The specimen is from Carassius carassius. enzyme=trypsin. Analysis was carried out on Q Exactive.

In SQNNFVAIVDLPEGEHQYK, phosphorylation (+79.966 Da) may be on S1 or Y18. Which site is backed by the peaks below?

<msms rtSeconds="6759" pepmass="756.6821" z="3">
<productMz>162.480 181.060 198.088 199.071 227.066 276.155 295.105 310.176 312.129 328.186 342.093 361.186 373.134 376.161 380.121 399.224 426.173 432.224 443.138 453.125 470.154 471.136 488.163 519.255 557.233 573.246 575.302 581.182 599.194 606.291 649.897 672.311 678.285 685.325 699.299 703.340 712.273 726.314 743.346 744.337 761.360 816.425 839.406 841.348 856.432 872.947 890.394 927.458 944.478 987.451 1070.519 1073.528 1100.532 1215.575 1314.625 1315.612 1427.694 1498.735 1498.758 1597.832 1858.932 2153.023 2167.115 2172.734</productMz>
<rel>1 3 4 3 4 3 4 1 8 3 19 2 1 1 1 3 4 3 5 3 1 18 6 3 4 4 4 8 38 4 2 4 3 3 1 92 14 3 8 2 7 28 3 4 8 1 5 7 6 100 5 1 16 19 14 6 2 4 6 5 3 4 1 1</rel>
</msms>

Judged by y(8) at 987.451, y(9) at 1100.532 and y(10) at 1215.575, the fit is to S1 and not to Y18. site: S1 | peptide: S(+79.97)QNNFVAIVDLPEGEHQYK.

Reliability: 99%
Marked peaks: b(2)-98 = 198.088, y(2) = 310.176, b(3)-98 = 312.129, internal IVD = 328.186, internal NFV = 361.186, internal NNF = 376.161, internal AIVD = 399.224, b(4)-98 = 426.173, internal NFVA = 432.224, b(5)-98 = 573.246, y(4) = 575.302, b(6)-98 = 672.311, internal PEGEHQ = 678.285, b(7)-98 = 743.346, y(6)-17 = 744.337, y(6) = 761.360, b(8)-98 = 856.432, y(15)^2 = 872.947, y(7) = 890.394, y(8) = 987.451, b(10)-98 = 1070.519, y(9) = 1100.532, y(10) = 1215.575, y(11) = 1314.625, y(12) = 1427.694, y(13) = 1498.758, y(14) = 1597.832, y(16) = 1858.932